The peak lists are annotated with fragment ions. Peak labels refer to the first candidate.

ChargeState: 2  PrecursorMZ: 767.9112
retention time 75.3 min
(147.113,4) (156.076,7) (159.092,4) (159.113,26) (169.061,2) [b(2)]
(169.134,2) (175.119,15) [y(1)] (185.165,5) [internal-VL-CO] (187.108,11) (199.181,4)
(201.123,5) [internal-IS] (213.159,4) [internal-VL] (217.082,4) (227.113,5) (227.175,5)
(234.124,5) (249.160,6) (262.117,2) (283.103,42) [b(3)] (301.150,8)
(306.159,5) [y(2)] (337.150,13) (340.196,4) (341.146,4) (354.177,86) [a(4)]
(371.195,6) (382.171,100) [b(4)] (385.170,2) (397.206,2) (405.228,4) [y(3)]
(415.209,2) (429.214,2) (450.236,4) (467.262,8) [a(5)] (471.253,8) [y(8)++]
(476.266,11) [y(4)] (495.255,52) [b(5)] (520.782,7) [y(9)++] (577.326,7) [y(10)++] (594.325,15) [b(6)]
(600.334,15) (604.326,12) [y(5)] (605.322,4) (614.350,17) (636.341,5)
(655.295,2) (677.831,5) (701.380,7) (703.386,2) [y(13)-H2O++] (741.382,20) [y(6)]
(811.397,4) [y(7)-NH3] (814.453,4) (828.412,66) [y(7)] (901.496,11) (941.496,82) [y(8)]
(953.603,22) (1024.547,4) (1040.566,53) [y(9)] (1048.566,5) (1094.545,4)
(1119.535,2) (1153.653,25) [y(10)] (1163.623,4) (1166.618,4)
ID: (pyro)-QGNVLVISHQAVMR
P(correct): 99%
PTMs: cyclisation to pyroglutamate on the N-terminus
Formula: C66H111N21O19S
Theoretical neutral mass: 1533.8086 Da
Protein match: 6-phosphofructo-2-kinase/fructose-2,6-bisphosphatase 2 (Pfkfb2, Q9JJH5)
Residues: 386-399
Order not shown by the fragments: Q1-G2

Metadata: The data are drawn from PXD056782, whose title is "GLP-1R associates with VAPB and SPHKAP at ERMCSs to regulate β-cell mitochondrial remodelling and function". Sample origin: Rattus norvegicus. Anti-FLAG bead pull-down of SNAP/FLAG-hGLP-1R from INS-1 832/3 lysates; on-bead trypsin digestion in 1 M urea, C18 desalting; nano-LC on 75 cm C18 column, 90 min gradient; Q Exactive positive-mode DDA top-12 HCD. Sample details: material: beta cell line (insulinoma cells); extract: anti-FLAG co-immunoprecipitate, on-bead tryptic digest. The protein sample was treated with trypsin for digestion. Spectra were acquired by HCD fragmentation; the instrument was Q Exactive.